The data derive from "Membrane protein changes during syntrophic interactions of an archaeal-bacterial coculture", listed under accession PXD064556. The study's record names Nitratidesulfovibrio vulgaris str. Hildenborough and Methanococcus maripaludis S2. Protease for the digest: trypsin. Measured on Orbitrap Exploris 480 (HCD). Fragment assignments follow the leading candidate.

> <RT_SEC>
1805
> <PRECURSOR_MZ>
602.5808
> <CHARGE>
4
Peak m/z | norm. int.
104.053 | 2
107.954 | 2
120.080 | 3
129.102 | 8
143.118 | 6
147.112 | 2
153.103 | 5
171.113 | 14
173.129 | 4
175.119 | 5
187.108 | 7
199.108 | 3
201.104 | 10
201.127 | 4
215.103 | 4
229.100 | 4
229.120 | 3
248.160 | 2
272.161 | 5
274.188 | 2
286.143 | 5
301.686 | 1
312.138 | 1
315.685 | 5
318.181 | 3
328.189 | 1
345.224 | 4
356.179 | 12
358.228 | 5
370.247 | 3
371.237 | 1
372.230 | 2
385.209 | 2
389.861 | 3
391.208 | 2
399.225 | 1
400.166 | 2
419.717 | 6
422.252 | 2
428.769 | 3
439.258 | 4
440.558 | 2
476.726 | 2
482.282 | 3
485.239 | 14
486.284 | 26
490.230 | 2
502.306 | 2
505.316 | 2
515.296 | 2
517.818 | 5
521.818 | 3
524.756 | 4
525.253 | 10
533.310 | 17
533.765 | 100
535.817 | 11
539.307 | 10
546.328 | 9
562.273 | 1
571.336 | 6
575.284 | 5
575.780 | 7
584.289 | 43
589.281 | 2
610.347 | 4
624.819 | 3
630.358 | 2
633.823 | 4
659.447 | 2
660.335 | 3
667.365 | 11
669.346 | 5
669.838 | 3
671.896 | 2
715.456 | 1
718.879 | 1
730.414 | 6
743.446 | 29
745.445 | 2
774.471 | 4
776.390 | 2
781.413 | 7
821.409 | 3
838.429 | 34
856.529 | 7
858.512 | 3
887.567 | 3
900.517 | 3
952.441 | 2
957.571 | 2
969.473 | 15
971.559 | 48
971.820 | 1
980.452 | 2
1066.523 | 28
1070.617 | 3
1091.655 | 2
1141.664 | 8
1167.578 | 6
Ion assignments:
m/z 175.12: y1 +R
m/z 274.19: y2 +V
m/z 345.22: y3 +A
m/z 482.28: y4 +H
m/z 539.31: y5 +G
m/z 610.35: y6 +A
m/z 667.37: y7 +G
m/z 781.41: y8 +N
m/z 391.21: y8++
m/z 838.43: y9 +G
m/z 419.72: y9++
m/z 969.47: y10 +M
m/z 485.24: y10++
m/z 1066.52: y11 +P
m/z 533.77: y11++
m/z 356.18: y11+++
m/z 1167.58: y12 +T
m/z 584.29: y12++
m/z 389.86: y12+++
m/z 633.82: y13++ +V
m/z 669.35: y14++ +A
m/z 718.88: y15++ +V
m/z 776.39: y16++ +D
m/z 370.25: b4
m/z 533.31: b5 +Y
m/z 630.36: b6 +P
m/z 315.69: b6++
m/z 743.45: b7 +L
m/z 372.23: b7++
m/z 856.53: b8 +I
m/z 428.77: b8++
m/z 971.56: b9 +D
m/z 486.28: b9++
m/z 1070.62: b10 +V
m/z 535.82: b10++
m/z 1141.66: b11 +A
m/z 571.34: b11++
m/z 821.41: y9-NH3
m/z 952.44: y10-NH3
m/z 476.73: y10-NH3++
m/z 525.25: y11-NH3++
m/z 575.28: y12-H2O++
m/z 575.78: y12-NH3++
m/z 624.82: y13-H2O++
m/z 660.34: y14-H2O++
m/z 515.30: b5-H2O
m/z 505.32: a5
m/z 715.46: a7
m/z 187.11: internal DV-CO
m/z 199.11: internal TP
m/z 201.10: internal PM-CO
m/z 215.10: internal DV
m/z 229.10: internal PM
m/z 229.12: internal ID
m/z 272.16: internal AVT
m/z 286.14: internal DVA
m/z 328.19: internal IDV
m/z 385.21: internal DVAV
m/z 399.23: internal IDVA
m/z 400.17: internal PMGN
m/z 439.26: internal PLID
m/z 502.31: internal IKYP
m/z 104.05: immonium M
Ranking:
1) AGIKYPLIDVAVTPMGNGAGHAVR (confidence 0.99)
Chemical formula: C107H175N31O30S
Precursor error: +4.1 ppm
Bond coverage: 20 of 23
Species: Methanococcus maripaludis
Probable co-eluting peptide: IGFLDKLAVTK, charge 2, m/z 602.87; its peaks: y1 147.11, b2 171.11, y2 248.16, b3 318.18, y6 659.45, y7 774.47, b8 858.51, y10 1091.66